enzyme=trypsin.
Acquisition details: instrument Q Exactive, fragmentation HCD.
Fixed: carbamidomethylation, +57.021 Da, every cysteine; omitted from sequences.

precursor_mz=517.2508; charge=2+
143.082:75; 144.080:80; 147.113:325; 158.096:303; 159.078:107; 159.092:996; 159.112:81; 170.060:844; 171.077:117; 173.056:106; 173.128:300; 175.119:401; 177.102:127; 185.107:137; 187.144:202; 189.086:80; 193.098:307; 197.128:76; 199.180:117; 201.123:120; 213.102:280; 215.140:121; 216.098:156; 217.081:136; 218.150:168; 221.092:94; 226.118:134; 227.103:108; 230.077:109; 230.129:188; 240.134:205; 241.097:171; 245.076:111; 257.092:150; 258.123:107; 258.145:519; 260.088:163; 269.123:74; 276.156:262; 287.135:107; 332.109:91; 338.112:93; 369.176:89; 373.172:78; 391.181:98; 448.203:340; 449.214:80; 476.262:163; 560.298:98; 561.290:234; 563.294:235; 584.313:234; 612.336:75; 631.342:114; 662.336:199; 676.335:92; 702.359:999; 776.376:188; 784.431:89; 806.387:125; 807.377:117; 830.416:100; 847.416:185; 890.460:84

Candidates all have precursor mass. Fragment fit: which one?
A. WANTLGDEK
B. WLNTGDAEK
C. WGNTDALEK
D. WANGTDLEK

Answer: A
Match counts for b and y ions: 9 for A, 3 for B, 3 for C and 6 for D.

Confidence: 99%
Peak assignments: 159.092 immonium W | 258.145 y2-H2O | 448.203 y4 | 147.113 y1 | 276.156 y2 | 561.290 y5 | 662.336 y6 | 776.376 y7 | 230.129 a2 | 847.416 y8 | 287.135 internal ANT | 258.123 b2 | 391.181 y3 | 373.172 y3-H2O | 269.123 internal ANT-H2O